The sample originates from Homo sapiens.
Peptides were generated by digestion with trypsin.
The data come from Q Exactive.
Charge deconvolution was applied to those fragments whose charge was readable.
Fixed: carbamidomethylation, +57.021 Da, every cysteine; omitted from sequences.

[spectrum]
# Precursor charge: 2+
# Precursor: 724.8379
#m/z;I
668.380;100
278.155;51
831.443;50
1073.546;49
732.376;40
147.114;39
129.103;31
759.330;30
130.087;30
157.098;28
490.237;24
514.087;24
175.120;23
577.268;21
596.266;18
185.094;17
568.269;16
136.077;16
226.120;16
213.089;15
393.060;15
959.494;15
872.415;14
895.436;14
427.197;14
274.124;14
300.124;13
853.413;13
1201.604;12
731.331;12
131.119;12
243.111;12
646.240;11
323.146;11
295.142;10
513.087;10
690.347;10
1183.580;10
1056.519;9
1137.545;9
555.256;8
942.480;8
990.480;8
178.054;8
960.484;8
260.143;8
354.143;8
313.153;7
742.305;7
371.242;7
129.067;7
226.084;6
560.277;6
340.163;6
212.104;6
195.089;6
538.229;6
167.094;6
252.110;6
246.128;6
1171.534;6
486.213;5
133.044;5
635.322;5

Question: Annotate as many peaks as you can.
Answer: 129.103 -> y1-H2O, 130.087 -> y1-NH3, 133.044 -> immonium C(cam), 136.077 -> immonium Y, 147.114 -> y1, 246.128 -> a2, 260.143 -> y2-H2O, 274.124 -> b2, 278.155 -> y2, 323.146 -> ANH internal, 486.213 -> ANHY internal, 490.237 -> y4, 568.269 -> a5, 577.268 -> y5, 596.266 -> b5, 731.331 -> a6, 742.305 -> b6-NH3, 759.330 -> b6, 853.413 -> y7, 872.415 -> b7, 990.480 -> y8, 1171.534 -> b10

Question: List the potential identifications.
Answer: ICANHYISPDMK
Conf.: very strong, 99%
Alternative assignments: n/a

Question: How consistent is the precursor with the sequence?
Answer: Calculated m/z 724.8367 implies an error of +1.7 ppm.

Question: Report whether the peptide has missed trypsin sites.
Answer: Zero.

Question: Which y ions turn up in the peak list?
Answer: y1, y2, y4, y5, y7 and y8.